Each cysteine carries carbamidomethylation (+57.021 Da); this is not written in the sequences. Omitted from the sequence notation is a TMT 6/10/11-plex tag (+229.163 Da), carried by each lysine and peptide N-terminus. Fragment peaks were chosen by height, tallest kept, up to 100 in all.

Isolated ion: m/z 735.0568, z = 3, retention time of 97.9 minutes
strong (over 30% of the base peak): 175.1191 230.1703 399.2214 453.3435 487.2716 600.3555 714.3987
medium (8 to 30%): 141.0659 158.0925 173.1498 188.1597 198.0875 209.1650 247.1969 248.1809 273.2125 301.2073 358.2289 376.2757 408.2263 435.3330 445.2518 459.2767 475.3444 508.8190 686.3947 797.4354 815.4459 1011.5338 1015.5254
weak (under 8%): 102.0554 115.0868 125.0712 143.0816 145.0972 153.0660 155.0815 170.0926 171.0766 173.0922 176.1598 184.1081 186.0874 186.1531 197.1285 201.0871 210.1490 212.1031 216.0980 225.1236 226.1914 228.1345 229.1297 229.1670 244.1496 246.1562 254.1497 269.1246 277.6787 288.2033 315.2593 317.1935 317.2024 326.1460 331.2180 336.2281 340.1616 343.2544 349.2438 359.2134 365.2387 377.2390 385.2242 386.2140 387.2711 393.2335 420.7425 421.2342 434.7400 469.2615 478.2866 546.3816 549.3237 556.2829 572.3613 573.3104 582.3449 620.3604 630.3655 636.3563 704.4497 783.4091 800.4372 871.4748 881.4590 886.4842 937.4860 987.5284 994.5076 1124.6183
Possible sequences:
1. AGELNTAELGM[+15.9949]ANLQQAAR, 90%
Mods: oxidation on M11 | Theoretical neutral mass: 2202.1266 Da | Precursor mass error: +10.0 ppm | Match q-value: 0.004 | Measured neutral mass: 2202.149 Da
Peak labels: 102.0554 [immonium E], 158.0925 [y1-17], 175.1191 [y1], 229.1297 [y2-17], 230.1703 [cleaved tag], 246.1562 [y2], 273.2125 [a1], 301.2073 [b1], 317.1935 [y3], 358.2289 [b2], 445.2518 [y4], 459.2767 [a3], 469.2615 [b3-18], 487.2716 [b3], 556.2829 [y5-17], 572.3613 [a4], 573.3104 [y5], 582.3449 [b4-18], 600.3555 [b4], 686.3947 [y6], 714.3987 [b5], 783.4091 [y7-17], 797.4354 [b6-18], 800.4372 [y7], 815.4459 [b6], 871.4748 [y8], 886.4842 [b7], 987.5284 [a8], 1011.5338 [y10-64], 1015.5254 [b8], 1124.6183 [y11-64]

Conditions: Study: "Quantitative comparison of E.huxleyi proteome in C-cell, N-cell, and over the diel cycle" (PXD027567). Sample organism: Emiliania huxleyi. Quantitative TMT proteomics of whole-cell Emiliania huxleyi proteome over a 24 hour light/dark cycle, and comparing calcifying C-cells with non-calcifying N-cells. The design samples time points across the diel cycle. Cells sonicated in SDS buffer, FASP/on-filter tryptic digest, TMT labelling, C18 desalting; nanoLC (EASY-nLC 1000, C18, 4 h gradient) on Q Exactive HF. The proteins underwent trypsin digestion. MS instrument: Q Exactive HF | fragmentation: HCD.